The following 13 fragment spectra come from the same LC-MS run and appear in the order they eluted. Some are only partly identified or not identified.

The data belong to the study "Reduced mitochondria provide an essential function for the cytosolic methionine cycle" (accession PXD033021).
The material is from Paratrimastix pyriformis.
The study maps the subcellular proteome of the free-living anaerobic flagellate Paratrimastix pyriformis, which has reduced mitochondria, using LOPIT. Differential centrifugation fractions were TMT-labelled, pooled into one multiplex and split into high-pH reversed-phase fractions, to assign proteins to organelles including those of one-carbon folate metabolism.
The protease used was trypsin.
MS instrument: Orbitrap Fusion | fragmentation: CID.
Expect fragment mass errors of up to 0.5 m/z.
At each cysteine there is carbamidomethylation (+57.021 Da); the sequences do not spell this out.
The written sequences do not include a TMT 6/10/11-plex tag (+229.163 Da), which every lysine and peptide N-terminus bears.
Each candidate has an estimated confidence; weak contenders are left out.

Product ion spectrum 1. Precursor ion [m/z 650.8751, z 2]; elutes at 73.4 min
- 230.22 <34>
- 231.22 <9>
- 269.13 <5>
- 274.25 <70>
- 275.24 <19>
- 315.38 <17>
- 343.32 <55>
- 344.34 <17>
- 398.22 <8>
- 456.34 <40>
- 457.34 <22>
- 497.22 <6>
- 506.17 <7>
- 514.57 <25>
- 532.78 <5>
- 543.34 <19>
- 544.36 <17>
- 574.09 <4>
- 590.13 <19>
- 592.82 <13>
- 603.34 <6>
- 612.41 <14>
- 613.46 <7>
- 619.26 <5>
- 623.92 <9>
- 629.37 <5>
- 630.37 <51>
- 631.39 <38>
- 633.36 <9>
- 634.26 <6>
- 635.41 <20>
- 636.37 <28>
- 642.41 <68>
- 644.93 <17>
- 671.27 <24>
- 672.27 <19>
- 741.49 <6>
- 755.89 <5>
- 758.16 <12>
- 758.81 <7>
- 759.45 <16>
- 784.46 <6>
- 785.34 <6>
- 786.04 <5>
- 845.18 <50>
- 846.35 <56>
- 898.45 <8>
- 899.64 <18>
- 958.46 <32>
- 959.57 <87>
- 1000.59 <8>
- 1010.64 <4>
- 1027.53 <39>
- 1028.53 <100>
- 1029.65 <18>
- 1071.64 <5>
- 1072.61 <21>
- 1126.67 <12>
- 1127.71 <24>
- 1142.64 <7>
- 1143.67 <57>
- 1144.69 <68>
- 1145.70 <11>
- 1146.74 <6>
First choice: LLSSPGNEVR, 99%
Matched peaks:
- 274.25: y_2+
- 343.32: b_1+
- 630.37: b_4+
- 456.34: b_2+
- 1027.53: b_8+
- 958.46: y_9+
- 671.27: y_6+
- 543.34: b_3+
- 315.38: a_1+
- 612.41: b_4-H2O+
- 1126.67: b_9+
- 898.45: b_7+
- 613.46: b_4-H2O+ M+1
- 784.46: b_6+
- 1010.64: b_8-NH3+

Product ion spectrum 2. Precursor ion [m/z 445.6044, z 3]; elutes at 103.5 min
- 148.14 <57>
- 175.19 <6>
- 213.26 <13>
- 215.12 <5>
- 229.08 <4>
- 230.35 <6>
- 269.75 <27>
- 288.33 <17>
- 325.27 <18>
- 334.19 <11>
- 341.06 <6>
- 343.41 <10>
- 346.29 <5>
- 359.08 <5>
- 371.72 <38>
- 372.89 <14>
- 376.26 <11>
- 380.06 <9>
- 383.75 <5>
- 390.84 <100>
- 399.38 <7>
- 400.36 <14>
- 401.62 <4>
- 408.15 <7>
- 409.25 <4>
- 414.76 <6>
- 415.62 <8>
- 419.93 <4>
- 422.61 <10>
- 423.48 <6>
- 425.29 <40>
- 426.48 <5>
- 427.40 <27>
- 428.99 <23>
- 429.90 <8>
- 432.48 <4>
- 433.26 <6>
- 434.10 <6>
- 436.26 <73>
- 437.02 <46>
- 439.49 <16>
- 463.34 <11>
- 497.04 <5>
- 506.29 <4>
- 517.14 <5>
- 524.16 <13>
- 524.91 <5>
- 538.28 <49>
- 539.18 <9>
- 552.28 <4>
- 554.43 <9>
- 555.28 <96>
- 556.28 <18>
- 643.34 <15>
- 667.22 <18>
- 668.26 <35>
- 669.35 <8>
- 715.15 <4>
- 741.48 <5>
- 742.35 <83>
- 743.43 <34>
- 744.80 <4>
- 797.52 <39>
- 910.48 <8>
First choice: LPN(+0.98)IELHIR, 98%
Matched peaks:
- 390.84: y_6++
- 555.28: b_3+
- 538.28: y_4+
- 425.29: y_3+
- 797.52: b_5+
- 668.26: b_4+
- 269.75: y_4++
- 325.27: y_5-H2O++
- 556.28: b_3+ M+1
- 667.22: y_5+
- 288.33: y_2+
- 213.26: y_3++
- 524.16: b_7++
- 334.19: y_5++
- 343.41: b_1+
- 539.18: y_4+ M+1
- 910.48: b_6+
- 669.35: b_4+ M+1
- 399.38: b_5++
- 408.15: y_3-NH3+
- 175.19: y_1+
- 426.48: y_3+ M+1

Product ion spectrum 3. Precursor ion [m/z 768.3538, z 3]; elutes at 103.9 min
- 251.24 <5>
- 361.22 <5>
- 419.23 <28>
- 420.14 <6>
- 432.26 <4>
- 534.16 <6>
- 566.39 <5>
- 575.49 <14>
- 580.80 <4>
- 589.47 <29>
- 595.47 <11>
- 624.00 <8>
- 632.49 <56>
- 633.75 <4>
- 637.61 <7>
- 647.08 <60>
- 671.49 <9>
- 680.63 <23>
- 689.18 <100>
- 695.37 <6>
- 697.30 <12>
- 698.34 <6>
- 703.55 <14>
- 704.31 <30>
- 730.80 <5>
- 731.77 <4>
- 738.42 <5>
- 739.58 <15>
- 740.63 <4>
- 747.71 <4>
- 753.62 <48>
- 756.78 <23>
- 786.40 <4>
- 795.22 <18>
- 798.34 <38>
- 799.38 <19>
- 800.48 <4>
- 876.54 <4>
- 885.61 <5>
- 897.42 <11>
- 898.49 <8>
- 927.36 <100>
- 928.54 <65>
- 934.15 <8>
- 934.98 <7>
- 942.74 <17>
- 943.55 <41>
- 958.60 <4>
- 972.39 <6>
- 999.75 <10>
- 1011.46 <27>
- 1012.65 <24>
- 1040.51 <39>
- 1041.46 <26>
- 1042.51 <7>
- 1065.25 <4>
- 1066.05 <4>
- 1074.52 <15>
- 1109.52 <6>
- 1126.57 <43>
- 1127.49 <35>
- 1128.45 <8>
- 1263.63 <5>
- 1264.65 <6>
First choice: MAYCGDLHN(+0.98)NVTYDLMR, 90%; or MAYCGDLHNN(+0.98)VTYDLMR, 5%
Same sequence; the site is what is uncertain.
Matched peaks, taking the likeliest candidate:
- 927.36: b_6+
- 689.18: y_11++
- 928.54: b_6+ M+1
- 647.08: b_9++
- 632.49: y_10++
- 753.62: b_11++
- 1126.57: y_9+
- 1040.51: b_7+
- 798.34: y_6+
- 1127.49: y_9+ M+1
- 589.47: b_8++
- 419.23: y_3+
- 1011.46: y_8+
- 1041.46: b_7+ M+1
- 799.38: y_6+ M+1
- 942.74: b_14++
- 703.55: b_10++
- 697.30: y_5+
- 897.42: y_7+
- 999.75: b_15++
- 898.49: y_7+ M+1
- 1109.52: y_9-NH3+
- 698.34: y_5+ M+1
- 534.16: y_4+
- 420.14: y_3+ M+1
- 972.39: y_16++
- 1263.63: y_10+
- 361.22: b_1+
- 885.61: b_13++
- 876.54: b_13-H2O++
- 432.26: b_2+

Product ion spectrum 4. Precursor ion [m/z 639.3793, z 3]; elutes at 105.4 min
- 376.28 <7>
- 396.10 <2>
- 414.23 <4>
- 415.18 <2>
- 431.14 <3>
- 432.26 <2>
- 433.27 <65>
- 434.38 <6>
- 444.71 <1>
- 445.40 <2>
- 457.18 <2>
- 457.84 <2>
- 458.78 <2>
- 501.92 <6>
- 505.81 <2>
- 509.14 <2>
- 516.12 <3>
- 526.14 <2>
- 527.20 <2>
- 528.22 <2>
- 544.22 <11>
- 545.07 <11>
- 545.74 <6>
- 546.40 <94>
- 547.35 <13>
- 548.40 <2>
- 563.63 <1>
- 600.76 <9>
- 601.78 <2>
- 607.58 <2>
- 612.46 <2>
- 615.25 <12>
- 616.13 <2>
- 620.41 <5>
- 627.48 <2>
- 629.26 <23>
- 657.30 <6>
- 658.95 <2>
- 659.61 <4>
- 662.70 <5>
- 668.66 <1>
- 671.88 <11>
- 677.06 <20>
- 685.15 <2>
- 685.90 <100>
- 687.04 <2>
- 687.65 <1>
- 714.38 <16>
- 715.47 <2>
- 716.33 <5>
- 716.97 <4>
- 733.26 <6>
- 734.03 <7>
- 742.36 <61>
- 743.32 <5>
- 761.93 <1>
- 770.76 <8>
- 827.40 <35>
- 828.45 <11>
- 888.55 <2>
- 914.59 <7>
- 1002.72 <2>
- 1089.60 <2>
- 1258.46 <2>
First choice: NTAVVISNN(+0.98)GGIIGK, 95%
Matched peaks:
- 685.90: b_12++
- 546.40: y_3+
- 433.27: y_2+
- 742.36: b_13++
- 827.40: b_6+
- 629.26: b_11++
- 677.06: b_12-H2O++
- 714.38: b_5+
- 547.35: y_3+ M+1
- 615.25: b_4+
- 828.45: b_6+ M+1
- 545.07: y_9++
- 600.76: b_10++
- 770.76: b_14++
- 376.28: y_1+
- 914.59: b_7+
- 434.38: y_2+ M+1
- 501.92: y_8++
- 620.41: b_11-H2O++
- 716.33: y_5+
- 888.55: y_7+
- 715.47: b_5+ M+1
- 616.13: b_4+ M+1
- 1089.60: y_9+

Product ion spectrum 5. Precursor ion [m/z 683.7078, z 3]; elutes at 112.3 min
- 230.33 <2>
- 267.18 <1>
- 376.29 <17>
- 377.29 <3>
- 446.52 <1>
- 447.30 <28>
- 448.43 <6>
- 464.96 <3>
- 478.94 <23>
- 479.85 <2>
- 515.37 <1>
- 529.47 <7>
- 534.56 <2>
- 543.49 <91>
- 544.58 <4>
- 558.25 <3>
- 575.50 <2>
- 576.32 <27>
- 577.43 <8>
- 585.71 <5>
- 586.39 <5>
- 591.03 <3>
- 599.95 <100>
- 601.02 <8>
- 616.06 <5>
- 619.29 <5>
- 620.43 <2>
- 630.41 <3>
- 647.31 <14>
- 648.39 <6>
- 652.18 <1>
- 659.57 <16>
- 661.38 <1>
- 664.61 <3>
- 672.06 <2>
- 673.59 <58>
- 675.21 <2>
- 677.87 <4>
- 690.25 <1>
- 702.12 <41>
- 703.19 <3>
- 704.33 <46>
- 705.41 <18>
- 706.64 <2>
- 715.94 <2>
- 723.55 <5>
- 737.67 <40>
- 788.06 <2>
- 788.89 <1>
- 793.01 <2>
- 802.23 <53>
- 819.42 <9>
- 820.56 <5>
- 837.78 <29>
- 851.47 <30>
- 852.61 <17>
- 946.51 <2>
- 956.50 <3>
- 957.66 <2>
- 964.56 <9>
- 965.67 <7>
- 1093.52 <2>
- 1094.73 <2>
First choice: FIEAEHELFGAQ(+0.98)AK, 98%
Matched peaks:
- 599.95: b_8++
- 543.49: b_7++
- 673.59: b_9++
- 802.23: b_12++
- 704.33: y_5+
- 702.12: b_10++
- 737.67: b_11++
- 851.47: y_6+
- 837.78: b_13++
- 447.30: y_2+
- 576.32: y_3+
- 478.94: b_6++
- 705.41: y_5+ M+1
- 852.61: y_6+ M+1
- 376.29: y_1+
- 647.31: y_4+
- 819.42: b_5+
- 964.56: y_7+
- 577.43: y_3+ M+1
- 648.39: y_4+ M+1
- 448.43: y_2+ M+1
- 616.06: y_9++
- 820.56: b_5+ M+1
- 619.29: b_3+
- 956.50: b_6+
- 630.41: y_4-NH3+
- 1093.52: y_8+
- 957.66: b_6+ M+1
- 715.94: y_11++
- 620.43: b_3+ M+1

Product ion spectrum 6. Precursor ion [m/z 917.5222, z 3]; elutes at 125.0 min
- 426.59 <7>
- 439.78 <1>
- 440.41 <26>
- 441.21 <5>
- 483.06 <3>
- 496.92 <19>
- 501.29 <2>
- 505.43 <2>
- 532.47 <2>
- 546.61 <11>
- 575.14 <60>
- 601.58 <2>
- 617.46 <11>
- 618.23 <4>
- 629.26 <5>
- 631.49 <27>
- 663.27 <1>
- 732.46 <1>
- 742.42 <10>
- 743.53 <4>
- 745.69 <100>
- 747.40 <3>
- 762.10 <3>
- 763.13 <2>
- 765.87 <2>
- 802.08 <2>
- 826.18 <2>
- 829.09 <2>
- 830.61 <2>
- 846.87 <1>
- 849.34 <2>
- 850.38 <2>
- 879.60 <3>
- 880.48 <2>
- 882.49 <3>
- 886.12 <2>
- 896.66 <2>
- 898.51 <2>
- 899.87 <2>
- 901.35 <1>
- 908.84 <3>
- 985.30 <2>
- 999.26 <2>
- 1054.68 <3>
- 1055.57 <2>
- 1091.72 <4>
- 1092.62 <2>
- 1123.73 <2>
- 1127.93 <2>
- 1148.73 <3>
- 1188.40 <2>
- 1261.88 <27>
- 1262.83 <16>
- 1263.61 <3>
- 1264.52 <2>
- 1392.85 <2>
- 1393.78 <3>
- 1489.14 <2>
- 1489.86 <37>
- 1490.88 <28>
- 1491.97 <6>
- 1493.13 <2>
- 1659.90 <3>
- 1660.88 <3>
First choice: LTGQIHLVGIPPLQYQEQ(+0.98)EK, 55%; or LTGQIHLVGIPPLQYQ(+0.98)EQEK, 35%; or LTGQIHLVGIPPLQ(+0.98)YQEQEK, 5%
Same sequence; the site is what is uncertain.
Matched peaks, taking the likeliest candidate:
- 745.69: y_10++
- 575.14: b_9++
- 1489.86: y_10+
- 1490.88: y_10+ M+1
- 1261.88: b_10+
- 631.49: b_10++
- 440.41: b_6++
- 496.92: b_7++
- 1262.83: b_10+ M+1
- 617.46: y_3-NH3+
- 546.61: b_8++
- 742.42: b_5+
- 1091.72: b_8+
- 743.53: b_5+ M+1
- 1660.88: y_12+ M+1
- 879.60: b_6+
- 1659.90: y_12+
- 1054.68: y_6+
- 1148.73: b_9+
- 849.34: b_14++
- 830.61: y_12++
- 1123.73: b_18++
- 880.48: b_6+ M+1
- 1055.57: y_6+ M+1
- 1092.62: b_8+ M+1

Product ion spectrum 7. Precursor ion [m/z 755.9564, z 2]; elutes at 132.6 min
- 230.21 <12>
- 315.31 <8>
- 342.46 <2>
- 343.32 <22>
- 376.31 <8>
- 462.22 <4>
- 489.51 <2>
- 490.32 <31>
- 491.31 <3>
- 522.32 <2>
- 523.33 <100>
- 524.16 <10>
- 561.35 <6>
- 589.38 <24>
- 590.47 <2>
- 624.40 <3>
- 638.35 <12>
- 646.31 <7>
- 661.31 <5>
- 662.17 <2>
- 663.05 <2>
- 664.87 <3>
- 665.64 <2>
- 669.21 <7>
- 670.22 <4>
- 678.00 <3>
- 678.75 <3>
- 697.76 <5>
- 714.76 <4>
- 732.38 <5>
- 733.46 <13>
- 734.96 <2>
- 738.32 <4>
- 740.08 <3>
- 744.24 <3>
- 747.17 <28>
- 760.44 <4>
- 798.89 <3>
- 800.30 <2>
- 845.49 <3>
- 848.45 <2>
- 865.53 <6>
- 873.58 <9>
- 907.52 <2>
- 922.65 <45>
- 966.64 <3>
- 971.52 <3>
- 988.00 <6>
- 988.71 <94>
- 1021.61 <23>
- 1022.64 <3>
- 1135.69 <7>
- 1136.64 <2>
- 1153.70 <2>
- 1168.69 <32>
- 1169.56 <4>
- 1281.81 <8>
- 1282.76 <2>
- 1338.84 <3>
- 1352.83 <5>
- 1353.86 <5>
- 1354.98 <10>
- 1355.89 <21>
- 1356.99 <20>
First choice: LFVGNLN(+0.98)FK, 99%
Matched peaks:
- 523.33: y_2+
- 988.71: b_7+
- 922.65: y_6+
- 1168.69: y_8+
- 490.32: b_2+
- 747.17: prec-H2O++
- 589.38: b_3+
- 1021.61: y_7+
- 343.32: b_1+
- 733.46: y_4-H2O+
- 638.35: y_3+
- 524.16: y_2+ M+1
- 873.58: b_6+
- 376.31: y_1+
- 315.31: a_1+
- 646.31: b_4+
- 1135.69: b_8+
- 865.53: y_5+
- 561.35: a_3+
- 760.44: b_5+
- 1169.56: y_8+ M+1
- 1022.64: y_7+ M+1
- 491.31: b_2+ M+1
- 971.52: b_7-NH3+
- 848.45: y_5-NH3+
- 590.47: b_3+ M+1
- 1136.64: b_8+ M+1

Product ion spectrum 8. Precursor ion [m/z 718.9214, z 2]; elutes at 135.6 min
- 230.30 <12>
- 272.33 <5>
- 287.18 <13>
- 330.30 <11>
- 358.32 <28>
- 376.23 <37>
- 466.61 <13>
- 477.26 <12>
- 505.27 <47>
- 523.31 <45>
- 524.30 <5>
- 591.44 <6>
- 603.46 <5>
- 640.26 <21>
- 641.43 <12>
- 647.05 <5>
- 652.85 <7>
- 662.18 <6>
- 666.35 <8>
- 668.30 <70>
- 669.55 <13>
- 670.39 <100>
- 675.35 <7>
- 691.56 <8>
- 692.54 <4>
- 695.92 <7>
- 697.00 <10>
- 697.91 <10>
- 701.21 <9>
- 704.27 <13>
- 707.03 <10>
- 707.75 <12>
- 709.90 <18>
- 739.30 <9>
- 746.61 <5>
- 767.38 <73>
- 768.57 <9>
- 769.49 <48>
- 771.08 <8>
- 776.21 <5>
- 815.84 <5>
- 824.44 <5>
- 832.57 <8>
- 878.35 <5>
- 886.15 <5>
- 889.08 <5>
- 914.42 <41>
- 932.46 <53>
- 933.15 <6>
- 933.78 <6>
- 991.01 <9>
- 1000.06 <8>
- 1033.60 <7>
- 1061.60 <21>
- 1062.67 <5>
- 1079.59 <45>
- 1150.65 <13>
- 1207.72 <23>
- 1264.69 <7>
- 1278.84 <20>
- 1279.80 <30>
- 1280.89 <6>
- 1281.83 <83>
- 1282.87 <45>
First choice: GAFYVFFK, 99%
Matched peaks:
- 670.39: y_3+
- 767.38: b_5+
- 668.30: b_4+
- 932.46: y_5+
- 769.49: y_4+
- 505.27: b_3+
- 1079.59: y_6+
- 523.31: y_2+
- 914.42: b_6+
- 376.23: y_1+
- 358.32: b_2+ or y_1-H2O+
- 1061.60: b_7+
- 709.90: prec-H2O++
- 287.18: b_1+
- 1150.65: y_7+
- 477.26: a_3+
- 330.30: a_2+
- 768.57: b_5+ M+1
- 1033.60: a_7+
- 1062.67: b_7+ M+1
- 524.30: y_2+ M+1

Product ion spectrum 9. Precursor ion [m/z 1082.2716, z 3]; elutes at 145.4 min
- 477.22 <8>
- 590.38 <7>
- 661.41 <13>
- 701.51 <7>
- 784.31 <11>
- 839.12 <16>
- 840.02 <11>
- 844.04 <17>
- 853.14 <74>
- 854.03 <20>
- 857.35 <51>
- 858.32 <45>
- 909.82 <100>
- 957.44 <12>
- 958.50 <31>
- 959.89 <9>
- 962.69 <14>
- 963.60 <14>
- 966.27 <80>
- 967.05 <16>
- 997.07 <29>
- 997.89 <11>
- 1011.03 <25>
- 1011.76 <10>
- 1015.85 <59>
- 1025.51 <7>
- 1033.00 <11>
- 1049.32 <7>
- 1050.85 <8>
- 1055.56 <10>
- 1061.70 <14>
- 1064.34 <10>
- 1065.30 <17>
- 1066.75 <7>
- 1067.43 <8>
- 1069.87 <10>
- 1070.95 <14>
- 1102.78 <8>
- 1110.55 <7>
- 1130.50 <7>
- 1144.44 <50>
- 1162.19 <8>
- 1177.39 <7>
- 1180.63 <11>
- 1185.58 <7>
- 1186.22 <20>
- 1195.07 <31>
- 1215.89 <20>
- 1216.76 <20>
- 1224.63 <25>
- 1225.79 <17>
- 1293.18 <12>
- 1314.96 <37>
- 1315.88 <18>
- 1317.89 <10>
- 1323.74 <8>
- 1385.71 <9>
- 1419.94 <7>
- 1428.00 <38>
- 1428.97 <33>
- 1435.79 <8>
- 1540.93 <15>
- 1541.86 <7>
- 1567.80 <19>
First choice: LASVTGFGFN(+0.98)GTNAHIIVQETPVALTK, 70%
Matched peaks:
- 909.82: b_16++
- 966.27: b_17++
- 853.14: b_15++
- 1015.85: b_18++
- 857.35: y_6+
- 1144.44: b_20++
- 1428.00: y_11+
- 1314.96: y_10+
- 1428.97: y_11+ M+1
- 1195.07: b_21++
- 958.50: y_7+
- 1224.63: b_10+
- 1011.03: y_17++
- 1215.89: y_9+
- 1567.80: b_14+
- 1315.88: y_10+ M+1
- 1225.79: b_10+ M+1
- 844.04: b_15-H2O++
- 1540.93: y_12+
- 962.69: b_8+
- 661.41: y_4+
- 784.31: b_14++
- 477.22: y_2+
- 1541.86: y_12+ M+1
- 1185.58: b_21-H2O++
- 701.51: b_5+
- 590.38: y_3+

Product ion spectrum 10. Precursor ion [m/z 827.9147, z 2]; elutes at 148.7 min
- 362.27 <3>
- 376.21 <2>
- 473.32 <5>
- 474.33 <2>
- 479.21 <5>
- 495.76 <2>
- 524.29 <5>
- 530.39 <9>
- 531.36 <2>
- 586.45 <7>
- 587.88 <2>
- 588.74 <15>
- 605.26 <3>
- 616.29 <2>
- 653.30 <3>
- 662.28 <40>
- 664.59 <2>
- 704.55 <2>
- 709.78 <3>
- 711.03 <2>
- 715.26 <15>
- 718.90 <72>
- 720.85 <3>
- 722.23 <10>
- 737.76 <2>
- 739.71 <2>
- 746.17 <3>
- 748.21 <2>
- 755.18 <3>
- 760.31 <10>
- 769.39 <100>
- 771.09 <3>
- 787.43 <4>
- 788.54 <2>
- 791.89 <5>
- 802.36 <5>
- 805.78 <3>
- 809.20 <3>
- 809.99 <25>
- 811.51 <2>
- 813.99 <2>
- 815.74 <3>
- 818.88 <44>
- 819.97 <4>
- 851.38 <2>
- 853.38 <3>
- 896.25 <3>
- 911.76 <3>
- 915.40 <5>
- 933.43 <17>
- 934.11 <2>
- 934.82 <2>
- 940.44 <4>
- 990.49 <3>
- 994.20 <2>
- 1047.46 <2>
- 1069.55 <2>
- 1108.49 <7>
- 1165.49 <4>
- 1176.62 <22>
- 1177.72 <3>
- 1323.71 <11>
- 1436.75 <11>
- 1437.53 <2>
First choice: DQIESMGGEFLTV, 99%
Matched peaks:
- 818.88: prec-H2O++
- 1176.62: b_9+
- 933.43: b_6+
- 715.26: b_4+
- 1323.71: b_10+
- 1436.75: b_11+
- 722.23: y_7+
- 586.45: b_3+
- 473.32: b_2+
- 802.36: b_5+
- 479.21: y_4+
- 915.40: b_6-H2O+
- 940.44: y_9+
- 853.38: y_8+
- 1177.72: b_9+ M+1
- 990.49: b_7+
- 1047.46: b_8+
- 1069.55: y_10+
- 474.33: b_2+ M+1

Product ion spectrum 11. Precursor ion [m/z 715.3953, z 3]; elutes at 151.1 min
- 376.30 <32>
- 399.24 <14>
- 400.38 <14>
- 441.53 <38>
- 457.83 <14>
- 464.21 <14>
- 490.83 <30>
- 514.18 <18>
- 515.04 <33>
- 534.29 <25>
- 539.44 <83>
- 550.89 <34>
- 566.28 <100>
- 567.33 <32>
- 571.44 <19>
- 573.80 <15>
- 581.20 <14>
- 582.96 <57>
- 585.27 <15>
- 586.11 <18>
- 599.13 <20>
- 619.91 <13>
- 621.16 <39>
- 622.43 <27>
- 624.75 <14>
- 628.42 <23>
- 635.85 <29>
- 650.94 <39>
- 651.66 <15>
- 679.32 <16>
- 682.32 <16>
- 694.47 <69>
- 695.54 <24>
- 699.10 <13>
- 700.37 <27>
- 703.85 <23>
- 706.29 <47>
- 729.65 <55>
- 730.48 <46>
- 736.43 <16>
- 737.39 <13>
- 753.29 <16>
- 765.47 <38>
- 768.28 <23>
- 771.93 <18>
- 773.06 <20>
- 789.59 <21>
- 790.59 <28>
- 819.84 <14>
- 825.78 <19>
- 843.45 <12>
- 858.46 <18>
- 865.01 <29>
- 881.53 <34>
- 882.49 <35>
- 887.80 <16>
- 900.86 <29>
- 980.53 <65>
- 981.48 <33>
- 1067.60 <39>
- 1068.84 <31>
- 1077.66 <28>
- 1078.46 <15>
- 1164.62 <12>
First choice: DFYIIVSPDEGIW(+3.99)K, 90%
Matched peaks:
- 566.28: y_2+
- 539.44: y_7++
- 980.53: y_6+ or b_6+
- 582.96: y_8++ or b_8++
- 1067.60: b_7+
- 881.53: b_5+
- 376.30: y_1+
- 567.33: y_2+ M+1
- 490.83: y_6++ or b_6++
- 1077.66: y_7+
- 534.29: b_7++
- 736.43: y_4+
- 679.32: y_3+
- 573.80: b_8-H2O++ or y_8-H2O++
- 1078.46: y_7+ M+1
- 464.21: a_2+
- 1164.62: y_8+ or b_8+

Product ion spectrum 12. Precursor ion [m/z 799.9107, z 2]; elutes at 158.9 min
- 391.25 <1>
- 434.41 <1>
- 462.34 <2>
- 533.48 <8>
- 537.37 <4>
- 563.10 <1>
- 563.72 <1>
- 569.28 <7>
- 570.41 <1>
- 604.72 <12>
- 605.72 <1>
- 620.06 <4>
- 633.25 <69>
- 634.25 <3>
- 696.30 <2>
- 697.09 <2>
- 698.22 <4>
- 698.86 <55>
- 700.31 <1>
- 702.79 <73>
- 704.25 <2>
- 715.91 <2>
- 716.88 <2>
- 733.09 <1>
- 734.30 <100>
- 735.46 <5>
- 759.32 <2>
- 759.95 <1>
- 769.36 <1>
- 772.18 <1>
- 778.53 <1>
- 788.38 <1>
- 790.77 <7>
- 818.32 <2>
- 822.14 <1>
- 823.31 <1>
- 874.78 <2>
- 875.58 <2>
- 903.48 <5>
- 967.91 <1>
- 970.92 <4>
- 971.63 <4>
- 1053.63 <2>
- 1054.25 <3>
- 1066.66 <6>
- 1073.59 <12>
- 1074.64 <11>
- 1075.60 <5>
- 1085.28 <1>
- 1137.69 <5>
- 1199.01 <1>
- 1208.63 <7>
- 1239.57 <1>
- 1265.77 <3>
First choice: VTDNMLYAAGMAL, 90%
Matched peaks:
- 533.48: y_6+
- 1208.63: b_9+
- 1066.66: b_7+
- 1137.69: b_8+
- 903.48: b_6+
- 1265.77: b_10+
- 462.34: y_5+
- 696.30: y_7+

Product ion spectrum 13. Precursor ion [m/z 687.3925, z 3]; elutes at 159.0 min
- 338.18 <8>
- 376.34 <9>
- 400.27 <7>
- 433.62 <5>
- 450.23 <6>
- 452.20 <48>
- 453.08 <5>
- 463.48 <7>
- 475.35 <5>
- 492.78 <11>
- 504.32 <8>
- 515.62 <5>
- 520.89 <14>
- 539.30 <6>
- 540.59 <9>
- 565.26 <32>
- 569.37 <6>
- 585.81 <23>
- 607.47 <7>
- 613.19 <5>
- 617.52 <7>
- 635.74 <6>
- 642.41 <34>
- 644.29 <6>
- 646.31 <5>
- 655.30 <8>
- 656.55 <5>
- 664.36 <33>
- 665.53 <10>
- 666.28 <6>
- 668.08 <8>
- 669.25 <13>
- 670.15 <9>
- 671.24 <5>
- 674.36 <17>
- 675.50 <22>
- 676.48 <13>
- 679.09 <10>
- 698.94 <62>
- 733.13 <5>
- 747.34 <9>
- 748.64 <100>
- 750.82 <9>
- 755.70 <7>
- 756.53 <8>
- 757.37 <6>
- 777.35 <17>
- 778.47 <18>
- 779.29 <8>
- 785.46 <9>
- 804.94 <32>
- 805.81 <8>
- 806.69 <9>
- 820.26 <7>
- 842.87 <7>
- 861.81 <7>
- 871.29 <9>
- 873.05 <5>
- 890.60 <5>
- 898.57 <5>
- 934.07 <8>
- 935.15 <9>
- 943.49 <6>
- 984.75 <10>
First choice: VLQDDALGELLVLNYR, 99%
Matched peaks:
- 748.64: b_12++
- 698.94: b_11++
- 452.20: y_3+
- 642.41: b_10++
- 664.36: y_5+
- 565.26: y_4+
- 804.94: b_13++
- 585.81: b_9++
- 777.35: y_6+
- 492.78: b_7++
- 665.53: y_5+ M+1
- 871.29: b_6+
- 338.18: y_2+
- 943.49: b_15++
- 646.31: y_5-H2O+
- 453.08: y_3+ M+1
- 890.60: y_7+